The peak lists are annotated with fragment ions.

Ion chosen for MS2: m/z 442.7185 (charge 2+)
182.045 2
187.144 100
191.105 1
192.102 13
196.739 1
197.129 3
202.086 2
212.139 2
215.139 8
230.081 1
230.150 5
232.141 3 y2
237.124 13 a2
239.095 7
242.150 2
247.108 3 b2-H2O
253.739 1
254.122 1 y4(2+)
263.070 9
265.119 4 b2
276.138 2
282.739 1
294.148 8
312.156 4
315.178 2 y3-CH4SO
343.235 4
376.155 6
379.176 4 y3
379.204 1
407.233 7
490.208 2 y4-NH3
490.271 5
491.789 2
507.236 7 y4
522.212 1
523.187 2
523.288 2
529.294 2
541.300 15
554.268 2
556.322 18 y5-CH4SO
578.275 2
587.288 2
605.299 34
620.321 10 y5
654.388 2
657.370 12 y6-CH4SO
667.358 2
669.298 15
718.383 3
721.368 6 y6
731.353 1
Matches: {"YTLQM(+15.99)GR": "very likely"}
PTMs: oxidation on M5
Formula: C37H61N11O12S
Mass error: +0.3 ppm
Share of listed intensity explained: 23%
Backbone bonds with an ion: 5 of 6
Source protein: Adenylosuccinate lyase (purB, Q8KDQ6)
Species: Chlorobaculum tepidum
Precursor neutral mass: 883.422 Da

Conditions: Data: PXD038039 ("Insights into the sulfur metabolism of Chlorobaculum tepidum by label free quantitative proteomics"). organism=Chlorobaculum tepidum TLS. Sample details: material: whole cell lysate; time: 40 hours post incubation. Proteolysis: trypsin. How were the ions fragmented? By HCD.